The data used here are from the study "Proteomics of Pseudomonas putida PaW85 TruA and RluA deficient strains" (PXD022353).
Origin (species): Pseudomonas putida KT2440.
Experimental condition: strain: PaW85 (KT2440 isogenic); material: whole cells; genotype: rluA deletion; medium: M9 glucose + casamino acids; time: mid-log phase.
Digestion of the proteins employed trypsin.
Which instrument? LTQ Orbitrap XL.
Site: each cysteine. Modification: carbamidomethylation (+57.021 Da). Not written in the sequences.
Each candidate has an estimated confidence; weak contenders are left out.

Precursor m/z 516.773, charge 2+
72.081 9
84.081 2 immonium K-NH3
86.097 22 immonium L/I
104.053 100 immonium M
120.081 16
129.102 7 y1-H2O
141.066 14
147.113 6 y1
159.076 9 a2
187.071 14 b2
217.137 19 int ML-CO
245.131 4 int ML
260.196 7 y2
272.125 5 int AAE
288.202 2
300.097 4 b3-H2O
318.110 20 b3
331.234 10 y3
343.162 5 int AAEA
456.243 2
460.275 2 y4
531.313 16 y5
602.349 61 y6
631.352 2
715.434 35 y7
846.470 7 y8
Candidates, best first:
#1 ADMLAAEALK: confident, 99%
PTMs: none
Calculated monoisotopic mass: 1031.5321 Da
Backbone bonds with an ion: 8 of 9
From protein: Arabinose 5-phosphate isomerase (kdsD, Q88P95)
Residues: 281-290
Taxon: Pseudomonas putida